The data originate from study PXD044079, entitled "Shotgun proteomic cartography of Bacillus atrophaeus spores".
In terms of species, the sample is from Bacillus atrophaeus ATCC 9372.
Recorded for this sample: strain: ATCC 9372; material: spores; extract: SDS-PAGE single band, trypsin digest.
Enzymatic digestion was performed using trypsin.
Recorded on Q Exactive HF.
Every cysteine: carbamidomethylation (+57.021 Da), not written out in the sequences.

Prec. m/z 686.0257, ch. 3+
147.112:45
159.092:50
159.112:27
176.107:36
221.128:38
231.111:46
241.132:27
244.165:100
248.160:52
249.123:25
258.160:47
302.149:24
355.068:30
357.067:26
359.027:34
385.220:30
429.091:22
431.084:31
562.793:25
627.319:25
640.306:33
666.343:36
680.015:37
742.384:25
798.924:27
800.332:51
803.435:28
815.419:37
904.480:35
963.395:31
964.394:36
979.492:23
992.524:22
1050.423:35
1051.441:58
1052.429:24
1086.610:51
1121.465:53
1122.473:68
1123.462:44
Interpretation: VSSWLKQEGHTSAFIHTK
Chance of being right: 90%
Mods: none | Calculated monoisotopic mass: 2055.0538 Da | Explained intensity: 26% | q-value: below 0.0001 | Organism: Bacillus atrophaeus | Measured neutral mass: 2055.055 Da | Residues whose order the peaks leave open: V1-W4, K6-H10, S12-I15
Identified fragments:
147.11 → y1
248.16 → y2
385.22 → y3
803.44 → y7
904.48 → y8
742.38 → y13++
798.92 → y14++
627.32 → b11++
159.11 → a2
680.02 → precursor-H2O+++
159.09 → imm W
Likely interfering peptide: FTASYCQYSSR (2+, m/z 685.30): b2 249.12, y5 640.31, y6 800.33, y7 963.40, y8 1050.42, y9 1121.47